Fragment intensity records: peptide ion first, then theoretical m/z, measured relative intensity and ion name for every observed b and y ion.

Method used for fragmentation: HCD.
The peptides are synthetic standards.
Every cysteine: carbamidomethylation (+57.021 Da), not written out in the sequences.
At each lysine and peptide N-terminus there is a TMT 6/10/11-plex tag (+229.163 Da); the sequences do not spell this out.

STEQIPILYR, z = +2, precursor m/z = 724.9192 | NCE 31
<peaks>
175.119;36.0 <y1>
317.202;16.0 <b1>
338.182;10.0 <y2>
418.250;7.0 <b2>
451.266;5.0 <y3>
547.292;22.0 <b3>
661.403;40.0 <y5>
675.351;62.0 <b4>
774.487;12.0 <y6>
788.435;100.0 <b5>
885.488;7.0 <b6>
902.546;23.0 <y7>
998.572;33.0 <b7>
1031.588;13.0 <y8>
1111.656;23.0 <b8>
1132.636;26.0 <y9>
1274.719;15.0 <b9>
</peaks>

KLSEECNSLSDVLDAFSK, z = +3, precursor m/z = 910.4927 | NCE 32
<peaks>
294.218;1.0 <b1++>
350.760;2.0 <b2++>
376.276;12.0 <y1>
394.276;2.0 <b3++>
458.797;4.0 <b4++>
463.308;23.0 <y2>
523.318;6.0 <b5++>
587.428;3.0 <b1>
603.334;7.0 <b6++>
610.376;24.0 <y3>
660.355;20.0 <b7++>
681.413;30.0 <y4>
700.512;1.0 <b2>
703.871;40.0 <b8++>
760.413;26.0 <b9++>
796.440;42.0 <y5>
803.929;16.0 <b10++>
861.443;100.0 <b11++>
909.524;37.0 <y6>
910.977;55.0 <b12++>
916.587;2.0 <b4>
967.519;15.0 <b13++>
1008.593;11.0 <y7>
1025.032;28.0 <b14++>
1045.629;3.0 <b5>
1060.551;12.0 <b15++>
1123.620;10.0 <y8>
1134.085;3.0 <b16++>
1205.660;2.0 <b6>
1210.652;19.0 <y9>
1319.703;3.0 <b7>
1323.736;4.0 <y10>
1406.735;2.0 <b8>
1410.768;2.0 <y11>
1519.819;2.0 <b9>
</peaks>

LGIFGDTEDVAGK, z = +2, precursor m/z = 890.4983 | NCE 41
<peaks>
343.254;45.0 <b1>
376.276;26.0 <y1>
400.276;100.0 <b2>
433.297;47.0 <y2>
504.334;42.0 <y3>
513.360;52.0 <b3>
603.403;45.0 <y4>
660.428;18.0 <b4>
717.450;8.0 <b5>
718.430;15.0 <y5>
832.477;36.0 <b6>
847.472;6.0 <y6>
933.524;4.0 <b7>
948.520;17.0 <y7>
1062.567;6.0 <b8>
1063.547;5.0 <y8>
1120.568;10.0 <y9>
1177.594;37.0 <b9>
1267.637;8.0 <y10>
1276.662;6.0 <b10>
1347.699;3.0 <b11>
1380.721;1.0 <y11>
1404.721;1.0 <b12>
1437.742;5.0 <y12>
</peaks>

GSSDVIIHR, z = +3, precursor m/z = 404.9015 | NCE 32
<peaks>
156.593;2.0 <y2++>
175.119;20.0 <y1>
213.135;2.0 <y3++>
269.677;2.0 <y4++>
287.192;2.0 <b1>
312.178;17.0 <y2>
374.224;3.0 <b2>
425.262;42.0 <y3>
461.256;7.0 <b3>
538.346;23.0 <y4>
576.283;100.0 <b4>
637.414;2.0 <y5>
675.351;30.0 <b5>
788.435;5.0 <b6>
</peaks>

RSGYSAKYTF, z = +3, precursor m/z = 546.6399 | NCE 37
<peaks>
166.086;56.0 <y1>
193.639;13.0 <b1++>
267.134;53.0 <y2>
390.714;23.0 <b5++>
426.232;13.0 <b6++>
604.861;100.0 <b7++>
686.393;36.0 <b8++>
787.455;39.0 <y4>
851.457;41.0 <b6>
858.492;32.0 <y5>
945.524;13.0 <y6>
1252.641;13.0 <y9>
</peaks>

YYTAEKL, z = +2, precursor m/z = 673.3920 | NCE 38
<peaks>
393.234;100.0 <b1>
489.360;60.0 <y2>
556.297;53.3 <b2>
607.845;23.3 <b6++>
618.402;26.7 <y3>
657.345;40.0 <b3>
689.440;43.3 <y4>
728.382;30.0 <b4>
790.487;43.3 <y5>
857.424;33.3 <b5>
953.551;53.3 <y6>
</peaks>

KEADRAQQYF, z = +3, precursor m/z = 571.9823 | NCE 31
<peaks>
166.086;66.0 <y1>
294.218;11.0 <b1++>
329.150;45.0 <y2>
358.739;43.0 <b2++>
394.258;10.0 <b3++>
451.771;77.0 <b4++>
529.822;7.0 <b5++>
565.340;36.0 <b6++>
629.369;55.0 <b7++>
693.399;100.0 <b8++>
774.930;33.0 <b9++>
812.405;48.0 <y6>
902.535;10.0 <b4>
927.432;14.0 <y7>
998.469;25.0 <y8>
1127.512;18.0 <y9>
</peaks>

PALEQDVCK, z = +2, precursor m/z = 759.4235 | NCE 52
<peaks>
327.223;14.0 <b1>
376.276;26.0 <y1>
398.260;100.0 <b2>
511.344;23.0 <b3>
536.306;16.0 <y2>
635.375;6.0 <y3>
640.387;11.0 <b4>
750.402;2.0 <y4>
768.445;3.0 <b5>
883.472;8.0 <b6>
</peaks>

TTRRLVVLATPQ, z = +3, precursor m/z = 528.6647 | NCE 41
<peaks>
147.076;57.9 <y1>
244.129;100.0 <y2>
331.218;2.6 <b1>
372.738;5.3 <b4++>
478.814;18.4 <b6++>
528.348;39.5 <b7++>
584.890;52.6 <b8++>
588.367;5.3 <b3>
620.409;34.2 <b9++>
670.932;2.6 <b10++>
</peaks>

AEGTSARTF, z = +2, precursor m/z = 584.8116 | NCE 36
<peaks>
166.086;29.0 <y1>
267.134;48.0 <y2>
301.207;38.0 <b1>
423.235;6.0 <y3>
430.250;56.0 <b2>
451.748;100.0 <b7++>
487.271;15.0 <b3>
494.272;14.0 <y4>
502.272;31.0 <b8++>
581.304;15.0 <y5>
588.319;60.0 <b4>
675.351;95.0 <b5>
682.352;7.0 <y6>
739.373;89.0 <y7>
746.388;75.0 <b6>
868.416;72.0 <y8>
</peaks>